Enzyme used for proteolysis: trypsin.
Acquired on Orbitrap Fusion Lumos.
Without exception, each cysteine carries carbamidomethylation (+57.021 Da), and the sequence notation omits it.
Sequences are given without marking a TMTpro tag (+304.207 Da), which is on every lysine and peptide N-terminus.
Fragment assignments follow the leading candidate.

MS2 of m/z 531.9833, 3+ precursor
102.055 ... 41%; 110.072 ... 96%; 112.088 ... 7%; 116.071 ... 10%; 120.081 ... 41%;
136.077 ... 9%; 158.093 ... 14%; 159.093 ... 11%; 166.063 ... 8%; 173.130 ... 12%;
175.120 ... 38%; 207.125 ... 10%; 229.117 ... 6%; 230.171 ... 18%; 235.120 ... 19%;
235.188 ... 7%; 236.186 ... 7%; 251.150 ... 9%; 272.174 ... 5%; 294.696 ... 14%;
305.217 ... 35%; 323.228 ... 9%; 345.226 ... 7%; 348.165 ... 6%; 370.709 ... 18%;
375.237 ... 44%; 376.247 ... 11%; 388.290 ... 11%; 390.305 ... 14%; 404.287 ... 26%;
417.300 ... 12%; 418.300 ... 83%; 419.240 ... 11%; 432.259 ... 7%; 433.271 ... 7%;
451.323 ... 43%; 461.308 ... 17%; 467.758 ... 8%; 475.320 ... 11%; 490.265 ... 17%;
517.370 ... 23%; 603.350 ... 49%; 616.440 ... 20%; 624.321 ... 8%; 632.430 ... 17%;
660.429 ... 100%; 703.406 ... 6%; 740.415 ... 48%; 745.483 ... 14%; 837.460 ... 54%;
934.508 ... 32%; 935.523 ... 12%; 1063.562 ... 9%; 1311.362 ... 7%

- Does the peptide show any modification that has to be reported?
  Modifications to report: none.

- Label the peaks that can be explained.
  175.120 y1 +R | 375.237 y3 +SL | 490.265 y4 +D | 603.350 y5 +I | 740.415 y6 +H | 370.709 y6 2+ | 837.460 y7 +P | 419.240 y7 2+ | 934.508 y8 +P | 467.758 y8 2+ | 1063.562 y9 +E | 418.300 b1 +L | 660.429 b3 +IE | 158.093 y1-NH3 | 390.305 a1 | 632.430 a3 | 207.125 int(PH-CO) | 229.117 int(ID) | 235.120 int(PH) | 251.150 int(HI) | 102.055 immonium E | 110.072 immonium H | 112.088 immonium R-NH3 | 305.217 cleaved tag

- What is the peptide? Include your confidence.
  - LIEPPHIDSLR - 0.99